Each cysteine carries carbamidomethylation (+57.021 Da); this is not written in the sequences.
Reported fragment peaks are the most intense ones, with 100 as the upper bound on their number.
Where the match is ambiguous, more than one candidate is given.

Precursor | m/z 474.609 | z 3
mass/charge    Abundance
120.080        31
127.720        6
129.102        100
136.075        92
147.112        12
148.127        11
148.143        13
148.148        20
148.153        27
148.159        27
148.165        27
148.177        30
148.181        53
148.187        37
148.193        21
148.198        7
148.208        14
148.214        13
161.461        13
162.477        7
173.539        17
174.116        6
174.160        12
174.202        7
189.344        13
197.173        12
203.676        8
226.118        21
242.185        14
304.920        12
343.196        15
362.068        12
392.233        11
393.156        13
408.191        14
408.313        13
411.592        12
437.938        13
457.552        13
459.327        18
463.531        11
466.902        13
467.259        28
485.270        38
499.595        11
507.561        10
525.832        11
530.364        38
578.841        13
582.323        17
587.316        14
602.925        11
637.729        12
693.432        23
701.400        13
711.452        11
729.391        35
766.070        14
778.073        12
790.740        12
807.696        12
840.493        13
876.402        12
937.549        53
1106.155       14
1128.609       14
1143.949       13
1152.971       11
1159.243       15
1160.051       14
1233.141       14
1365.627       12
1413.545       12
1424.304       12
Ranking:
#1 AADKVPFYAALKK (0.99)
PTMs: none | Share of listed intensity explained: 39% | Cleavages seen: 6 of 12 | Precursor neutral mass: 1420.805 Da
Fragment matches:
F immonium: 120.080
y1-H2O: 129.102
Y immonium: 136.075
y1: 147.112
internal-DKV: 343.196
internal-PFY: 408.191
y4: 459.327
b5-H2O: 467.259
b5: 485.270
y5: 530.364
b6: 582.323
y6: 693.432
a7: 701.400
b7: 729.391
y7: 840.493
y8: 937.549

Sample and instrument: Protease used: trypsin. Spectra were acquired on Orbitrap Fusion.